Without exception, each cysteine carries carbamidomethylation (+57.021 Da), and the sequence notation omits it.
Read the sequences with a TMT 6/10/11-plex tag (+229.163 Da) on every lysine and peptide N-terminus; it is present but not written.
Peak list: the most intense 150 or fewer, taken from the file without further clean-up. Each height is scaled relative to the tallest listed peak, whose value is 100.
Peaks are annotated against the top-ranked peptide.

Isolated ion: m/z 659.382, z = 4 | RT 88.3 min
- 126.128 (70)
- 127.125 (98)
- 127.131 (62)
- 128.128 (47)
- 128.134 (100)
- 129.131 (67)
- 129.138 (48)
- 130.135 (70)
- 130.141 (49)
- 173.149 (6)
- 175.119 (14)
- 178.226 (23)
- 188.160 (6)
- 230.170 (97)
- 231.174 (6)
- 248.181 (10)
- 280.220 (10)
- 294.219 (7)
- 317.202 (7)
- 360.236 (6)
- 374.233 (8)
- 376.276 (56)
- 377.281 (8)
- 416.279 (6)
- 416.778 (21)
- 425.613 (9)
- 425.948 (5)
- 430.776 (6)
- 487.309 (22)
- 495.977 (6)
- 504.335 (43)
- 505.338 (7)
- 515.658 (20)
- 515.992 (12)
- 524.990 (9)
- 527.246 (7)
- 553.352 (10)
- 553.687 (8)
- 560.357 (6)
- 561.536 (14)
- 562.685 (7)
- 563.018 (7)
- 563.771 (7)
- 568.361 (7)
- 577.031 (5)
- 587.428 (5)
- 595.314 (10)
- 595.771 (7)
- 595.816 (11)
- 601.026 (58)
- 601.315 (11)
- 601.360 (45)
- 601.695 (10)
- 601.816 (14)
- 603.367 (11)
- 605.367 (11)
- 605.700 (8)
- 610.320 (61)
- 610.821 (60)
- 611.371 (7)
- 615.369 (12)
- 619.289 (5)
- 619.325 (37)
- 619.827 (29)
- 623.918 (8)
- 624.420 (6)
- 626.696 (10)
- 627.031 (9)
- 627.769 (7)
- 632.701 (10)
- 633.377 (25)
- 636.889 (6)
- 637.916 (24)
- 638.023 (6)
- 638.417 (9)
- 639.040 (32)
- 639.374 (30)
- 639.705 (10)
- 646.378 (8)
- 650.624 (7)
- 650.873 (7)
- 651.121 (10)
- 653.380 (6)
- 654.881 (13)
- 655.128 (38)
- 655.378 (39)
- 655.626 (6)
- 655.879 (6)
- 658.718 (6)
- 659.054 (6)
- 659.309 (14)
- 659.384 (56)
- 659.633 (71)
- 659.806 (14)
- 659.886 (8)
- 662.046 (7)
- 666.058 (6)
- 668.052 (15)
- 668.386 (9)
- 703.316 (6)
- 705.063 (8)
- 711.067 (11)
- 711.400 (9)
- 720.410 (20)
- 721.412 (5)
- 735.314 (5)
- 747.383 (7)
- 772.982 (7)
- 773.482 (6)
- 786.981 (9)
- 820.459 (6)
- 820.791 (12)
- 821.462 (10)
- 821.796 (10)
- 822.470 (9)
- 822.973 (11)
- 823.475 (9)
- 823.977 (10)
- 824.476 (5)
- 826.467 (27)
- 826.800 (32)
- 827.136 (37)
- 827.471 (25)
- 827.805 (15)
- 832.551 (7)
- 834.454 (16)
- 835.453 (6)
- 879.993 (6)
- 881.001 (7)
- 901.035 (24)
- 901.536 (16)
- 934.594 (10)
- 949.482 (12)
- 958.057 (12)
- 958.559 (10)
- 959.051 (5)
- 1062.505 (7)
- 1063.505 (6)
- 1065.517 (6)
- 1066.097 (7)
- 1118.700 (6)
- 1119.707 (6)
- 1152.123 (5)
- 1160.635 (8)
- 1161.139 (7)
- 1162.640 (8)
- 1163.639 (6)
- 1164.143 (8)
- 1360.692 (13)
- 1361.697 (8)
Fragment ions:
mz,ion
376.28,y_1
504.34,y_2
633.38,y_3
720.41,y_4
834.45,y_5
949.48,y_6
1360.69,y_11
587.43,b_1
294.22,b_1(2+)
374.23,b_2(2+)
430.78,b_3(2+)
637.92,b_5(2+)
425.61,b_5(3+)
495.98,b_8(3+)
786.98,b_9(2+)
524.99,b_9(3+)
562.69,b_10(3+)
901.04,b_11(2+)
601.03,b_11(3+)
958.06,b_12(2+)
639.04,b_12(3+)
668.05,b_13(3+)
1066.10,b_14(2+)
711.07,b_14(3+)
487.31,y_2-17
615.37,y_3-18
832.55,a_3
654.88,p-18(4+)
655.13,p-17(4+)
659.38,p(4+)
527.25,int PGGSLD
230.17,tag ion
126.13,tag reporter
127.13,tag reporter
127.13,tag reporter
128.13,tag reporter
128.13,tag reporter
129.13,tag reporter
129.14,tag reporter
130.14,tag reporter
130.14,tag reporter
231.17,tag ion+i
377.28,y_1+i
425.95,b_5(3+)+i
505.34,y_2+i
563.02,b_10(3+)+i
601.36,b_11(3+)+i
601.70,b_11(3+)+2i
638.42,b_5(2+)+i
639.37,b_12(3+)+i
639.71,b_12(3+)+2i
655.38,p-17(4+)+i
655.63,p-17(4+)+2i
655.88,p-17(4+)+3i
659.63,p(4+)+i
659.89,p(4+)+2i
668.39,b_13(3+)+i
711.40,b_14(3+)+i
721.41,y_4+i
835.45,y_5+i
901.54,b_11(2+)+i
958.56,b_12(2+)+i
1361.70,y_11+i
Rank 1: KCIGKPGGSLDNSEQK
Confidence: 99%
Calculated monoisotopic mass: 2633.4982 Da; Bonds covered: 12 of 15; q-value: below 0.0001; Source protein: Mitochondrial import inner membrane translocase subunit Tim13 (Timm13, P62075); Residues: 49-64; Species: Mus musculus; Precursor neutral mass: 2633.499 Da; Residues whose order the peaks leave open: G4-K5, P6-G8

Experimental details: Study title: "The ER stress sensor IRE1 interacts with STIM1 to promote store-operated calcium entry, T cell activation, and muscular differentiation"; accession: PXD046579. Sample organism: Mus musculus. Digestion of the proteins employed trypsin. Fragment spectra were generated by HCD and measured on Orbitrap Fusion Lumos.